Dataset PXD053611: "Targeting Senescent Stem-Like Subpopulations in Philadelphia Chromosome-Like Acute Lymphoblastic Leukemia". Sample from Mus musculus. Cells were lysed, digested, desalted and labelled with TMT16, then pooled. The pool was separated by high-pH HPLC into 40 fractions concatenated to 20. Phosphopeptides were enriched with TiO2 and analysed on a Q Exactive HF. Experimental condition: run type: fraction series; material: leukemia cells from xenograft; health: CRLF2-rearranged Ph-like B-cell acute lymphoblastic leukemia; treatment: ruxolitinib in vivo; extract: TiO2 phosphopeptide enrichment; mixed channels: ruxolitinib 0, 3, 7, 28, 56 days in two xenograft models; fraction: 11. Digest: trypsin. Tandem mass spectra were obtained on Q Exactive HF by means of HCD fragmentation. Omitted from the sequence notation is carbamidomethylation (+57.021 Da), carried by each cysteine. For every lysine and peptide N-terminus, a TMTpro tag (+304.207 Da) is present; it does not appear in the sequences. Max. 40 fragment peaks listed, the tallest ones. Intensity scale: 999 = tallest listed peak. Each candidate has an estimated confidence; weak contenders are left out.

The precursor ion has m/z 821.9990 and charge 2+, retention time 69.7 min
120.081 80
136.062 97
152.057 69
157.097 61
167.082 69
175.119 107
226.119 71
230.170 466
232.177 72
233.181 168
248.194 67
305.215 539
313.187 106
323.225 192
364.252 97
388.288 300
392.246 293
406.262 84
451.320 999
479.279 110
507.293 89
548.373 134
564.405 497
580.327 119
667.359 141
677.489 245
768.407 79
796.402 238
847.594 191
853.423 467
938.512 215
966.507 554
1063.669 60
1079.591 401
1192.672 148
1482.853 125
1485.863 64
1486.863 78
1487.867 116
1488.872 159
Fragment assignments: 451.320 y1, 564.405 y2, 677.489 y3, 847.594 y5, 1063.669 y7, 392.246 b1, 479.279 b2, 580.327 b3, 667.359 b4, 796.402 b5, 853.423 b6, 966.507 b7, 1079.591 b8, 1192.672 b9, 364.252 a1, 768.407 a5, 938.512 a7, 305.215 whole tag
ID: SSTSEGLLLK
Estimated probability: 99%
Modified residues: only the fixed ones
Theoretical neutral mass: 1641.9798 Da
Matched intensity: 66%
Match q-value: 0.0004
Protein match: Large ribosomal subunit protein uL1m (Mrpl1, Q99N96)
Species: Mus musculus
Measured neutral mass: 1641.983 Da
Order not shown by the fragments: none